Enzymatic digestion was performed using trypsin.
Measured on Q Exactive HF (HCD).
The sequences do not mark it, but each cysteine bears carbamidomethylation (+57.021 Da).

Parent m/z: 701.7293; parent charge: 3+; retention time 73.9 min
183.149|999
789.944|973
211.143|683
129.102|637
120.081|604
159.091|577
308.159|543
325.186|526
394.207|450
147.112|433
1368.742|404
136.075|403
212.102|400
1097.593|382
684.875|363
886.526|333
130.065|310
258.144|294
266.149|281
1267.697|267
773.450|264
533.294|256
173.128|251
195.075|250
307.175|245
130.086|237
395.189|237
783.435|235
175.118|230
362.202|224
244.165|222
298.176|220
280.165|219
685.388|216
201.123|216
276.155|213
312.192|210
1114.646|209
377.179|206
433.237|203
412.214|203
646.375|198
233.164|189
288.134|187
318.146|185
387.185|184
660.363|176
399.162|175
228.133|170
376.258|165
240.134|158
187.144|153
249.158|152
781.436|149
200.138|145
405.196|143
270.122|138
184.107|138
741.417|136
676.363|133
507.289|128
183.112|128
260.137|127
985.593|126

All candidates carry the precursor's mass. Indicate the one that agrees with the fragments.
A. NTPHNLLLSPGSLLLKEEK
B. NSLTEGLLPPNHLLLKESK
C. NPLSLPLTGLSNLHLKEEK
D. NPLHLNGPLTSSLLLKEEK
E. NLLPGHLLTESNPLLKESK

It is C, NPLSLPLTGLSNLHLKEEK.

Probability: 99%
Peak annotations: 129.102: y(1)-18, 130.086: y(1)-17, 147.112: y(1), 173.128: int. LS-28, 183.112: int. LS-18, 183.149: int. PL-28, 184.107: a(2), 195.075: b(2)-17, 200.138: int. NL-28, 201.123: int. LS, 211.143: int. PL, 212.102: b(2), 228.133: int. NL, 258.144: y(2)-18, 276.155: y(2), 280.165: int. PLS-18, 298.176: int. PLS, 307.175: b(3)-18, 308.159: b(3)-17, 312.192: int. PLT, 325.186: b(3), 387.185: y(3)-18, 394.207: b(4)-18, 395.189: b(4)-17, 405.196: y(3), 412.214: b(4), 507.289: b(5)-18, 533.294: y(4), 646.375: y(5), 676.363: y(12)-17^2, 684.875: y(12)^2, 741.417: y(13)^2, 781.436: y(14)-17^2, 783.435: y(6), 789.944: y(14)^2, 1097.593: y(9), 1267.697: y(11), 1368.742: y(12)
Looks chimeric with: WTEVLLNIASQK, charge 2, m/z 701.39; its peaks: 288.134: b(2), 362.202: y(3), 433.237: y(4), 660.363: y(6), 773.450: y(7), 1114.646: y(10)